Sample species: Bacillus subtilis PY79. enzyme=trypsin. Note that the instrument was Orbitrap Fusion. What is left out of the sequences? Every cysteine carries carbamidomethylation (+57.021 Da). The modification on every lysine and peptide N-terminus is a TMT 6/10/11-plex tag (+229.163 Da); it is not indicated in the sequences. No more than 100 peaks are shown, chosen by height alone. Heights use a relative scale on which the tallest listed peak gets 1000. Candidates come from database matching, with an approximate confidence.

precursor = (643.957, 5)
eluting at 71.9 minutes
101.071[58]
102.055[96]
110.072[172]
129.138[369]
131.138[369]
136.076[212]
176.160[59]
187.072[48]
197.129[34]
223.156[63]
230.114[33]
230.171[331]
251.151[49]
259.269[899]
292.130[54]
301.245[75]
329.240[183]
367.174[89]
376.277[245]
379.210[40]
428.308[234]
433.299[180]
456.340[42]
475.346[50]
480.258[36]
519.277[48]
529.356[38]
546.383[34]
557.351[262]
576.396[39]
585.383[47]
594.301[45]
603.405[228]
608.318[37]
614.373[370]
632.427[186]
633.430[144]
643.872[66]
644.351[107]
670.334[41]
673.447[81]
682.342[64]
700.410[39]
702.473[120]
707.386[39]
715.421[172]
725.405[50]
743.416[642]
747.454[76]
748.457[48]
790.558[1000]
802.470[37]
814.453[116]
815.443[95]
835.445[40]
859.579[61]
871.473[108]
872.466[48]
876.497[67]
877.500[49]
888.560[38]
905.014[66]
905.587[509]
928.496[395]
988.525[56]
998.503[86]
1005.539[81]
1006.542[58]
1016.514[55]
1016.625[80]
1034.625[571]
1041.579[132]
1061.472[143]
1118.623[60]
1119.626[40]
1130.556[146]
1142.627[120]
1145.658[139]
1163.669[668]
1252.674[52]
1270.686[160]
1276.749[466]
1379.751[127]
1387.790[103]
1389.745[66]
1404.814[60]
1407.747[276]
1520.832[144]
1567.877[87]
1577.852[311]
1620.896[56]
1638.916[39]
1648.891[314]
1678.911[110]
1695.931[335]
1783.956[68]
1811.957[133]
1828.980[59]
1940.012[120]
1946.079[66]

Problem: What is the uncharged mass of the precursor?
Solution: 3214.749 Da [(m/z − 1.00728) × 5].

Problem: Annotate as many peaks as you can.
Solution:
376.277: y1 +K
790.558: y3 +GK
905.587: y4 +N(deam)
1034.625: y5 +E
1163.669: y6 +E
1276.749: y7 +I
1404.814: y8 +Q
1567.877: y9 +Y
1638.916: y10 +A
1695.931: y11 +G
905.014: y12++ +I
1946.079: y13 +H
329.240: b1 +V
428.308: b2 +V
557.351: b3 +E
614.373: b4 +G
743.416: b5 +E
814.453: b6 +A
871.473: b7 +G
928.496: b8 +G
1041.579: b9 +I
1142.627: b10 +T
1270.686: b11 +Q
1407.747: b12 +H
1520.832: b13 +I
1577.852: b14 +G
1648.891: b15 +A
1811.957: b16 +Y
1940.012: b17 +Q
888.560: y4-NH3
1016.625: y5-H2O
1145.658: y6-H2O
1387.790: y8-NH3
1620.896: y10-H2O
1678.911: y11-NH3
725.405: b5-H2O
1252.674: b11-H2O
1389.745: b12-H2O
301.245: a1
529.356: a3
715.421: a5
1379.751: a12
1783.956: a16
187.072: EG internal
223.156: HI-CO internal
230.114: TQ internal
251.151: HI internal
292.130: YQ internal
367.174: TQH internal
379.210: QHI internal
480.258: ITQH internal
101.071: immonium Q
102.055: immonium E
110.072: immonium H
136.076: immonium Y
230.171: cleaved tag
129.138: reporter
131.138: reporter

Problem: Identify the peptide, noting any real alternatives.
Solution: VVEGEAGGITQHIGAYQIEEN(deam)GKK
Reliability: high, 99%

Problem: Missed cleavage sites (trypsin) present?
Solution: Cleavage was missed after K23, for a total of 1.

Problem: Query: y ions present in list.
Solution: y1, y3, y4, y5, y6, y7, y8, y9, y10, y11, y12 and y13.